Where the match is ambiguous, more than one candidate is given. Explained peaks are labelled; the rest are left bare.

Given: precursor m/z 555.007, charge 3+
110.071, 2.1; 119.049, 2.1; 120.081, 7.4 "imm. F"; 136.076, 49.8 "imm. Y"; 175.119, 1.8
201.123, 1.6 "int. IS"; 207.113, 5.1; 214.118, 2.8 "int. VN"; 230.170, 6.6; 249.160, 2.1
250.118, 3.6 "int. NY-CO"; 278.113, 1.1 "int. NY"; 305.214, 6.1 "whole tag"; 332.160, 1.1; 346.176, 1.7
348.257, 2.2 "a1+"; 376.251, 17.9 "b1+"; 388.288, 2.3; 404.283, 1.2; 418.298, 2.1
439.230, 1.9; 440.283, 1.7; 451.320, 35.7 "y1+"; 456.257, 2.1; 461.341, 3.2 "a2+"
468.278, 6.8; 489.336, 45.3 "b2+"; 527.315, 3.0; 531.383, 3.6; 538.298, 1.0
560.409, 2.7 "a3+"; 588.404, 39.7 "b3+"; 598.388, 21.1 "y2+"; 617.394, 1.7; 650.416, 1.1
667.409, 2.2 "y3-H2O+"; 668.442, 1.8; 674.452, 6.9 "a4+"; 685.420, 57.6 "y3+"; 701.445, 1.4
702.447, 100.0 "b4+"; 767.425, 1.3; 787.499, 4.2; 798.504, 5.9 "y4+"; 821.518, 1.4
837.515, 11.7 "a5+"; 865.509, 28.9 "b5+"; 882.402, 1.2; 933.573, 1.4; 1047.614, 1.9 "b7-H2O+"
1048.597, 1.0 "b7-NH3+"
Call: [TMTpro]-ALVNYISFK[TMTpro]
ID confidence: secure
Other contenders: none
Formula: C67[13C]14H129N13[15N]4O19; Monoisotopic mass: 1662.0002 Da; Intensity explained: 88%; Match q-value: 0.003; Protein match: Alpha-1-antiproteinase (SERPINA1, P34955); Protein positions: 205-213; Organism: Bos taurus; Neutral mass: 1661.999 Da; Cleavage: one end was not made by the enzyme

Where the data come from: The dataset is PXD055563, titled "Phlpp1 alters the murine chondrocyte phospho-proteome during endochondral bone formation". Origin (species): Mus musculus. Sample details: material: chondrocytes; extract: total protein (unenriched); fraction: 01. Enzyme: trypsin. The measurements were made on Orbitrap Fusion Lumos.